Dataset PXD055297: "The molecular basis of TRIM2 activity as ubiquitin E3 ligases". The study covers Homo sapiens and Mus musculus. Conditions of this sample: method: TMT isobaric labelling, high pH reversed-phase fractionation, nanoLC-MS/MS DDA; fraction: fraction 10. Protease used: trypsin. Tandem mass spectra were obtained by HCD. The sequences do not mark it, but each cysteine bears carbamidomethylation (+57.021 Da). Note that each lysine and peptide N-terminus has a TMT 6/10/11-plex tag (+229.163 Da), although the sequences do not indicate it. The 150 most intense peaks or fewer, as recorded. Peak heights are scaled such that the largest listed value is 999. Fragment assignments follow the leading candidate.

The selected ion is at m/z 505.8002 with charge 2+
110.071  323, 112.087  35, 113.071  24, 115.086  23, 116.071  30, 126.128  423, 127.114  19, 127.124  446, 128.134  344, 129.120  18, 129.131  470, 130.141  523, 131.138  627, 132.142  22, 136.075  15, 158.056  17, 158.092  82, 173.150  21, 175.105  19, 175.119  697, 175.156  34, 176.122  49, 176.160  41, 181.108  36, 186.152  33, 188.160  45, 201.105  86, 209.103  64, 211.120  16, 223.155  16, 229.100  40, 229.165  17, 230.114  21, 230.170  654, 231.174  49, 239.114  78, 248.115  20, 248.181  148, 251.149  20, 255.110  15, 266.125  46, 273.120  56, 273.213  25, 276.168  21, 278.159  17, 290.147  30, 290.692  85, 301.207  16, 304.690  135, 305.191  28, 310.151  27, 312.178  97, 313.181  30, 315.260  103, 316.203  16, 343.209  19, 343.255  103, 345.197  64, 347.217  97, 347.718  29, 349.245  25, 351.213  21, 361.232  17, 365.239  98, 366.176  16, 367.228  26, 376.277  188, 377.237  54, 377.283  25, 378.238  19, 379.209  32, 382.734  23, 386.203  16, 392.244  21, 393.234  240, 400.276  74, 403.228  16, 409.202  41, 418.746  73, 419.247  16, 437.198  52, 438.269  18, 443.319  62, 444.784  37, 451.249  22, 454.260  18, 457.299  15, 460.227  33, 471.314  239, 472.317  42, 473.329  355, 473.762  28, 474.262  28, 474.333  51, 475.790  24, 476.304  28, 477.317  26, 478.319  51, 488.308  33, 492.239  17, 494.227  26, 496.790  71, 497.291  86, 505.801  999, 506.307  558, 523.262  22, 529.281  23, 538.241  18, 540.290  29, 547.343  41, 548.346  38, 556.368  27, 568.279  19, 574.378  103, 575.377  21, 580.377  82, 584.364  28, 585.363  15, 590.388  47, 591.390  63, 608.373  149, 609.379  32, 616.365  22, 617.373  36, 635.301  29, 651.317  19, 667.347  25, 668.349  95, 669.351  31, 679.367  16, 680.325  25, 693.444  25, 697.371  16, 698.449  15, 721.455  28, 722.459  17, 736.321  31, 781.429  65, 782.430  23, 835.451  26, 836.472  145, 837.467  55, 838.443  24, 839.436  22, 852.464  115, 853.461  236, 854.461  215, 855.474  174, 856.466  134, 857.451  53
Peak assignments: {"175.119": "y1", "290.147": "y2", "403.228": "y3", "540.290": "y4", "668.349": "y6", "343.255": "b1", "400.276": "b2", "471.314": "b3", "608.373": "b4", "304.690": "b4(2+)", "721.455": "b5", "361.232": "b5(2+)", "418.746": "b6(2+)", "158.092": "y1-17", "273.120": "y2-17", "386.203": "y3-17", "523.262": "y4-17", "651.317": "y6-17", "315.260": "a1", "443.319": "a3", "580.377": "a4", "497.291": "parent-17(2+)", "505.801": "parent(2+)", "266.125": "internal GAH", "366.176": "internal HLD", "379.209": "internal GAHL", "110.071": "H immonium", "112.087": "R-17 immonium", "230.170": "tag ion", "126.128": "reporter", "127.124": "reporter", "128.134": "reporter", "129.131": "reporter", "130.141": "reporter", "131.138": "reporter", "132.142": "reporter 13C", "176.122": "y1 13C", "231.174": "tag ion 13C", "305.191": "b4(2+) 13C", "419.247": "b6(2+) 13C", "472.317": "b3 13C", "506.307": "parent(2+) 13C", "609.379": "b4 13C", "669.351": "y6 13C", "722.459": "b5 13C"}
Possible identities:
1. LGAHLDR - probable
Modifications: only the fixed ones; Mass error: -1.3 ppm; Matched intensity: 61%; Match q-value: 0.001; Measured neutral mass: 1009.586 Da